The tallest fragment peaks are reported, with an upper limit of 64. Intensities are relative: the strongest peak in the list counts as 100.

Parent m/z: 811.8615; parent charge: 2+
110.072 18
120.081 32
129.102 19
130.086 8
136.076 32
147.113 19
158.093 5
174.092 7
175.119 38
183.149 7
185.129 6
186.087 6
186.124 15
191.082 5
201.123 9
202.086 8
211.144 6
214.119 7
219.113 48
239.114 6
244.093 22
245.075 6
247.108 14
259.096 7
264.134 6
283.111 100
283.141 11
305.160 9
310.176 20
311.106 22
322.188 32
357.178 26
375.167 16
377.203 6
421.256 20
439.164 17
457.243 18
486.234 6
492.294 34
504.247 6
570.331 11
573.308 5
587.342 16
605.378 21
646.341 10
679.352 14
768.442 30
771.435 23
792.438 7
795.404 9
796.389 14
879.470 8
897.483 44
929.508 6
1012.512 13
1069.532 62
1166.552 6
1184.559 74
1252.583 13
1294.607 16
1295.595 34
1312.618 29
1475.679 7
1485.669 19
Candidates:
1. M[Oxidation]YQDGDEYLAVFR, confident
Mods: oxidation on M1 | Chemical formula: C72H103N17O24S | Theoretical neutral mass: 1621.7083 Da | Mass error: +0.1 ppm | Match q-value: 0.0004 | Neutral mass: 1621.708 Da
Interpreted peaks:
110.072 18 unassigned
120.081 32 imm. F
129.102 19 unassigned
130.086 8 unassigned
136.076 32 imm. Y
147.113 19 unassigned
158.093 5 y1-NH3
174.092 7 unassigned
175.119 38 y1
183.149 7 unassigned
185.129 6 internal LA
186.087 6 unassigned
186.124 15 unassigned
191.082 5 unassigned
201.123 9 unassigned
202.086 8 unassigned
211.144 6 unassigned
214.119 7 unassigned
219.113 48 unassigned
239.114 6 unassigned
244.093 22 internal QD
245.075 6 internal DE
247.108 14 b2-CH4SO
259.096 7 unassigned
264.134 6 unassigned
283.111 100 a2
283.141 11 unassigned
305.160 9 y2-NH3
310.176 20 unassigned
311.106 22 b2
322.188 32 y2
357.178 26 unassigned
375.167 16 b3-CH4SO
377.203 6 unassigned
421.256 20 y3
439.164 17 b3
457.243 18 unassigned
486.234 6 unassigned
492.294 34 y4
504.247 6 unassigned
570.331 11 unassigned
573.308 5 unassigned
587.342 16 unassigned
605.378 21 y5
646.341 10 unassigned
679.352 14 unassigned
768.442 30 y6
771.435 23 unassigned
792.438 7 unassigned
795.404 9 unassigned
796.389 14 unassigned
879.470 8 y7-H2O
897.483 44 y7
929.508 6 unassigned
1012.512 13 y8
1069.532 62 y9
1166.552 6 y10-H2O
1184.559 74 y10
1252.583 13 unassigned
1294.607 16 y11-H2O
1295.595 34 y11-NH3
1312.618 29 y11
1475.679 7 y12
1485.669 19 unassigned

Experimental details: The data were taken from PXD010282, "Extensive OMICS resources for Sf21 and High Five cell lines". The study's record names Spodoptera frugiperda and Trichoplusia ni. Experimental condition: strain: Sf21; material: cells; extract: tryptic peptides, high pH reversed-phase prefractionated; method: MaxQuant Andromeda peak list, HCD FTMS. Digestion was done with trypsin. Note that fragments of known charge are reported as if singly charged.